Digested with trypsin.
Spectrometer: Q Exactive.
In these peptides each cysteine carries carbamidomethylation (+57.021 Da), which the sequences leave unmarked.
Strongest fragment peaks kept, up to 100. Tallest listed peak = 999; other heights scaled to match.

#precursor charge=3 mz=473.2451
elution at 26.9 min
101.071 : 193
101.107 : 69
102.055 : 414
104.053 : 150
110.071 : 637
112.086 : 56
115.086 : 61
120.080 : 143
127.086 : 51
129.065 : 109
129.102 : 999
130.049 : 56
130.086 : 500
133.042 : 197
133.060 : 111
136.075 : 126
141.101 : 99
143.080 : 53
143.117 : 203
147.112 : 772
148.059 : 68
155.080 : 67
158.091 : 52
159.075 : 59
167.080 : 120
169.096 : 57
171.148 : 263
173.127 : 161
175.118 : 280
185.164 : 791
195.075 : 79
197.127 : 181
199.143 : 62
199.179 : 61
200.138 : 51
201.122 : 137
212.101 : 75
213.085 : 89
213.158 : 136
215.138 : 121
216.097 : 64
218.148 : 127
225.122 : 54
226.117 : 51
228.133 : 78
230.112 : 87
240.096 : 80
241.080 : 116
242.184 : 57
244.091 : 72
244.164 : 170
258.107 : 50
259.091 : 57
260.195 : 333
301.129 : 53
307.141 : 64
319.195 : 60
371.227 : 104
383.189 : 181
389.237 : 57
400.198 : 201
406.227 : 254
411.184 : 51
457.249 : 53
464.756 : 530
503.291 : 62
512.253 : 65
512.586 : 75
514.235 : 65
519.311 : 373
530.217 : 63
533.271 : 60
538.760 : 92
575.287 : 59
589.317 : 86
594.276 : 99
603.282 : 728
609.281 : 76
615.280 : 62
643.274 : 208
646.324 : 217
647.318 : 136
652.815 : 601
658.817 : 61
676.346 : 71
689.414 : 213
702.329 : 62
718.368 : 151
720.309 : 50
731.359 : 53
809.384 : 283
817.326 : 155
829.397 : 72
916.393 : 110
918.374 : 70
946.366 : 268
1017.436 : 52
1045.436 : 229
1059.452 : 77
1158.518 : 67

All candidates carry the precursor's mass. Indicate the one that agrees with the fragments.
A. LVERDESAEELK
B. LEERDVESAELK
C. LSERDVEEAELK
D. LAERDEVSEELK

(A)
b and y ions that find a matching peak: 11 for A, 6 for B, 9 for C and 5 for D.

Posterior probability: 0.99
Assignments: y1 (147.112), y2 (260.195), y3 (389.237), y5 (589.317), y6 (676.346), y9++ (538.760), y10++ (603.282), y11++ (652.815), b2 (213.158), b7 (829.397), b10 (1158.518), y1-H2O (129.102), y1-NH3 (130.086), y2-H2O (242.184), y3-H2O (371.227), y10-H2O++ (594.276), a2 (185.164), internal ERDE (530.217), imm(K) (101.107), imm(E) (102.055), imm(R-NH3) (112.086)
Likely interfering peptide: QEGIISTAK/2 at m/z 473.76, with y2 (218.148), b2 (258.107), y3 (319.195), y4 (406.227), y5 (519.311), y7 (689.414)